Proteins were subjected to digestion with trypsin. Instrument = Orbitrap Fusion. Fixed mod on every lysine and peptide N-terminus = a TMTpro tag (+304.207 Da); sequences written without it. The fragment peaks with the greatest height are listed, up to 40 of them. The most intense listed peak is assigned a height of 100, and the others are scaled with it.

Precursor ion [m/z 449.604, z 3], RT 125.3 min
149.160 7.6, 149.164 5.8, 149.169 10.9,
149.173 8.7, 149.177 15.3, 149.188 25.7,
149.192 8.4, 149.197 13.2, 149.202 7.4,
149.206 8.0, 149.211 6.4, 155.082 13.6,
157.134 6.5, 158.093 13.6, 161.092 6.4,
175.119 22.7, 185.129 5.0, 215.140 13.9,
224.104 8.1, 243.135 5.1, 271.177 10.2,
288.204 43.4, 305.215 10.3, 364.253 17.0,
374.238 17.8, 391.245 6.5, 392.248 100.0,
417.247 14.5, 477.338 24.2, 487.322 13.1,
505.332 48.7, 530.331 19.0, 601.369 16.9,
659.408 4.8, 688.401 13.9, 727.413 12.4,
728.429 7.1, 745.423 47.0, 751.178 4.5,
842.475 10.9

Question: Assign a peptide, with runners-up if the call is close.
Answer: SLPGSALELR
Certainty: almost certain, 99%

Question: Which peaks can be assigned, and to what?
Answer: 175.119 = y1; 288.204 = y2; 417.247 = y3; 530.331 = y4; 601.369 = y5; 688.401 = y6; 745.423 = y7; 842.475 = y8; 392.248 = b1; 505.332 = b2; 659.408 = b4; 158.093 = y1-17; 271.177 = y2-17; 727.413 = y7-18; 487.322 = b2-18; 728.429 = b5-18; 364.253 = a1; 477.338 = a2; 155.082 = internal PG; 157.134 = internal AL-28; 185.129 = internal AL; 215.140 = internal LE-28; 243.135 = internal LE; 305.215 = cleaved tag

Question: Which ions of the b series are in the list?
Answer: b1, b2 and b4.

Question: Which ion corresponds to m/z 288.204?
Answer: The annotation at m/z 288.204 is y2, which stands for the last 2 residues (LR), charge 1+.

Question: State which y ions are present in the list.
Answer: y1, y2, y3, y4, y5, y6, y7 and y8.